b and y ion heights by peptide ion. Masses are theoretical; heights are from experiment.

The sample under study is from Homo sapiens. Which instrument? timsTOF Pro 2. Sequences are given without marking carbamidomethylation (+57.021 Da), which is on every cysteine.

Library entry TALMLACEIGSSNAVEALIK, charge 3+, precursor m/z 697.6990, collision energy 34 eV
260.197 (0.19) = y2+
286.176 (1.00) = b3+
417.217 (0.39) = b4+
530.301 (0.59) = b5+
573.361 (0.19) = y5+
601.338 (0.61) = b6+
601.343 (0.16) = y12++
672.429 (0.42) = y6+
743.466 (0.48) = y7+
745.880 (0.72) = y14++
857.509 (0.39) = y8+
890.411 (0.16) = b8+
1031.573 (0.42) = y10+
1088.595 (0.33) = y11+

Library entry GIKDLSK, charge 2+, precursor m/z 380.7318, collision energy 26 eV
234.145 (0.49) = y2+
347.229 (0.57) = y3+
414.235 (0.41) = b4+
462.256 (1.00) = y4+
527.319 (0.13) = b5+
590.351 (0.26) = y5+

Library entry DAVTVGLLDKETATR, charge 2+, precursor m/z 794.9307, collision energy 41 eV
286.140 (0.66) = b3+
387.187 (1.00) = b4+
448.251 (0.38) = y4+
486.256 (0.09) = b5+
543.277 (0.18) = b6+
577.294 (0.17) = y5+
656.361 (0.24) = b7+
705.389 (0.17) = y6+
820.416 (0.42) = y7+
933.500 (0.30) = y8+
1046.584 (0.42) = y9+
1103.605 (0.49) = y10+
1202.674 (0.25) = y11+
1303.722 (0.23) = y12+
1313.695 (0.13) = b13+

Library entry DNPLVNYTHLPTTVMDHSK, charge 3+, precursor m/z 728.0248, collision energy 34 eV
327.130 (0.73) = b3+
371.204 (0.88) = y3+
409.197 (0.76) = y7++
440.214 (0.12) = b4+
486.231 (0.49) = y4+
508.247 (0.77) = y9++
617.271 (0.51) = y5+
683.843 (0.25) = y12++
716.340 (0.45) = y6+
817.387 (0.13) = y7+
822.396 (0.30) = y14++
871.930 (0.63) = y15++
918.435 (0.62) = y8+
976.999 (1.00) = y17++
1015.488 (0.49) = y9+
1128.572 (0.32) = y10+

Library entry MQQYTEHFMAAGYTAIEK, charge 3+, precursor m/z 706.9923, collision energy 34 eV
260.106 (0.10) = b2+
276.155 (0.62) = y2+
362.697 (0.23) = y6++
388.165 (0.74) = b3+
389.239 (0.33) = y3+
459.692 (0.52) = b7++
460.277 (0.28) = y4+
533.227 (0.95) = b8++
551.228 (0.24) = b4+
561.324 (0.63) = y5+
598.747 (0.34) = b9++
634.265 (0.12) = b10++
652.276 (0.22) = b5+
669.784 (0.31) = b11++
669.829 (1.00) = y12++
698.295 (0.50) = b12++
724.388 (0.38) = y6+
734.350 (0.54) = y13++
781.319 (0.10) = b6+
781.409 (0.64) = y7+
784.874 (0.56) = y14++
852.446 (0.52) = y8+
866.406 (0.54) = y15++
922.411 (0.44) = b16++
923.483 (0.86) = y9+
930.435 (0.33) = y16++
986.932 (0.47) = b17++
994.465 (0.50) = y17++
1054.524 (0.28) = y10+
1065.446 (0.11) = b8+
1196.486 (0.12) = b9+
1201.592 (0.57) = y11+
1395.582 (0.11) = b12+
1568.741 (0.10) = y14+

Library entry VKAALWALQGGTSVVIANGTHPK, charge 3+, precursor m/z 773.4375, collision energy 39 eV
381.224 (0.32) = y3+
518.301 (1.00) = y10++
539.294 (0.96) = y5+
653.337 (0.70) = y6+
669.408 (0.30) = b6+
724.374 (0.15) = y7+
837.458 (0.42) = y8+
936.526 (0.88) = y9+
1035.595 (0.15) = y10+
1122.627 (0.30) = y11+
1283.711 (0.60) = b13+
1382.779 (0.40) = b14+

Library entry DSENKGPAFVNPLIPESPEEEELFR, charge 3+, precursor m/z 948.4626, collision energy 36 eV
322.187 (0.16) = y2+
435.271 (0.47) = y3+
446.152 (0.25) = b4+
523.251 (0.39) = b10++
524.751 (0.20) = y8++
568.267 (0.33) = y9++
574.247 (0.07) = b5+
580.273 (0.25) = b11++
628.799 (0.59) = b12++
681.315 (1.00) = y11++
685.341 (0.81) = b13++
737.857 (0.22) = y12++
741.883 (0.07) = b14++
799.358 (0.25) = b8+
842.925 (0.54) = y14++
898.447 (0.27) = b17++
899.947 (0.20) = y15++
946.427 (0.23) = b9+
951.442 (0.19) = y7+
1045.495 (0.47) = b10+
1048.495 (0.24) = y8+
1058.533 (0.16) = y18++
1135.527 (0.08) = y9+
1159.538 (0.41) = b11+
1264.569 (0.31) = y10+
1361.622 (0.87) = y11+
1369.675 (0.08) = b13+
1474.706 (0.15) = y12+
1482.759 (0.16) = b14+

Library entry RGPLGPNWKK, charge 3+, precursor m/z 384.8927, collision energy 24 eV
275.208 (0.40) = y2+
311.183 (1.00) = b3+
336.695 (0.38) = y5++
365.206 (0.55) = y6++
424.267 (0.62) = b4+
461.287 (0.56) = y3+
481.288 (0.65) = b5+
575.330 (0.51) = y4+
578.341 (0.28) = b6+
672.383 (0.19) = y5+
692.384 (0.34) = b7+
729.404 (0.34) = y6+

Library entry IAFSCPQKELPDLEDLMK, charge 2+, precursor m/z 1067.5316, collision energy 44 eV
391.237 (0.57) = y3+
506.264 (1.00) = y4+
579.260 (0.47) = b5+
804.371 (0.75) = b7+
863.418 (0.98) = y7+
1061.508 (0.65) = b9+
1174.593 (0.20) = b10+
1555.804 (0.20) = y13+

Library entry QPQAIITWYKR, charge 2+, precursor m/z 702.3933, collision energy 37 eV
226.119 (0.54) = b2+
466.277 (0.96) = y3+
538.298 (0.71) = b5+
652.357 (0.25) = y4+
753.404 (0.48) = y5+
866.488 (1.00) = y6+
979.572 (1.00) = y7+
1050.609 (0.21) = y8+
1178.668 (0.23) = y9+

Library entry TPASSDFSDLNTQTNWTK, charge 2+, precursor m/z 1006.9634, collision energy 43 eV
434.240 (0.21) = y3+
548.283 (0.81) = y4+
559.236 (0.38) = b6+
649.330 (0.22) = y5+
706.304 (1.00) = b7+
878.437 (0.62) = y7+
1021.447 (0.94) = b10+
1105.564 (0.44) = y9+
1135.490 (0.21) = b11+
1236.538 (0.19) = b12+
1307.623 (0.49) = y11+

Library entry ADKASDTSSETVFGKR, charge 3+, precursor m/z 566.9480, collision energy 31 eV
303.690 (0.32) = y5++
360.235 (0.20) = y3+
386.203 (0.53) = b4+
418.735 (0.20) = y7++
462.251 (0.31) = y8++
473.235 (0.61) = b5+
507.304 (0.85) = y4+
556.291 (0.29) = y10++
588.262 (0.17) = b6+
606.372 (0.44) = y5+
689.310 (0.09) = b7+
692.839 (0.26) = y13++
707.420 (1.00) = y6+
776.342 (0.35) = b8+
836.462 (0.15) = y7+
923.495 (0.25) = y8+
1010.527 (0.18) = y9+
1192.533 (0.07) = b12+
1313.633 (0.31) = y12+

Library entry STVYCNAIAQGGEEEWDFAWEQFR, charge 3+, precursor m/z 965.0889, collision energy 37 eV
288.155 (0.10) = b3+
322.187 (0.10) = y2+
383.188 (0.87) = y5++
450.246 (0.60) = y3+
451.219 (0.40) = b4+
492.240 (0.58) = y7++
579.289 (1.00) = y4+
611.249 (0.36) = b5+
642.793 (0.52) = y9++
707.315 (0.44) = y10++
725.292 (0.37) = b6+
765.368 (0.60) = y5+
796.329 (0.33) = b7+
836.405 (0.25) = y6+
893.379 (0.10) = y14++
909.413 (0.39) = b8+
957.408 (0.22) = y15++
980.451 (0.23) = b9+
983.473 (0.56) = y7+
992.927 (0.45) = y16++
1049.469 (0.25) = y17++
1098.500 (0.56) = y8+
1108.509 (0.24) = b10+
1222.024 (0.55) = y20++
1222.552 (0.56) = b12+
1284.580 (0.49) = y9+
1351.595 (0.21) = b13+
1413.622 (0.24) = y10+
1480.637 (0.45) = b14+
1542.665 (0.11) = y11+
1609.680 (0.10) = b15+

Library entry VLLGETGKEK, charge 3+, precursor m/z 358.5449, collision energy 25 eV
461.272 (0.36) = y4+
562.320 (0.45) = y5+
691.362 (1.00) = y6+
748.384 (0.36) = y7+
861.468 (0.20) = y8+